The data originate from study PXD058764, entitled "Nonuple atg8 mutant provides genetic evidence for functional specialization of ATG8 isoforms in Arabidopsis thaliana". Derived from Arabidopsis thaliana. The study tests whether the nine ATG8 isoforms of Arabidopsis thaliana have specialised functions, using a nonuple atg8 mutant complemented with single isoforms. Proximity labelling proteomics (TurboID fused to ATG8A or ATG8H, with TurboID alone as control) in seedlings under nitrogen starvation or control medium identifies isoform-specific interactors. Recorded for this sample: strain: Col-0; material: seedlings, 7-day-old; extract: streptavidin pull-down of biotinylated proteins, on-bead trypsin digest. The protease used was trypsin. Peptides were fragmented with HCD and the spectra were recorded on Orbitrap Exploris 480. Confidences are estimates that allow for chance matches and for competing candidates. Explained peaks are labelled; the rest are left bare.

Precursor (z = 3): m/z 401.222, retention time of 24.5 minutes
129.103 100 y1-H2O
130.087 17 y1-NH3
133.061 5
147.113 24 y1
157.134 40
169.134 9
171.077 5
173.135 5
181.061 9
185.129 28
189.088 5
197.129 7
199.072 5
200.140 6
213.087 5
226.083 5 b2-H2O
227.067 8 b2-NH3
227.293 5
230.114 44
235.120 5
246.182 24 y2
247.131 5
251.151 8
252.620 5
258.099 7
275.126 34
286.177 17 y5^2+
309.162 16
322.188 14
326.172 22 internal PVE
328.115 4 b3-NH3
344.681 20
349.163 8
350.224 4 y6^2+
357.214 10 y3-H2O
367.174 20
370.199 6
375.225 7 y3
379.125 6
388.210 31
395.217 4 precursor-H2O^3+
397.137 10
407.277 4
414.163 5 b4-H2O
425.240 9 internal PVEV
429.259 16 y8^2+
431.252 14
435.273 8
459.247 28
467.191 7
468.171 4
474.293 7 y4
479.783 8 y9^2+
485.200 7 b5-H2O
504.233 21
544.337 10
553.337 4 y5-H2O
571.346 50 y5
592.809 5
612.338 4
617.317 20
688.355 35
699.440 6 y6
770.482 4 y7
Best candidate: QDTSAKPVEVK, probability 90%
Elemental formula: C51H88N14O19
Monoisotopic mass: 1200.6350 Da
Matched intensity: 40%
Bond coverage: 9 of 10
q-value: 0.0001
Order taken from the database: Q1-D2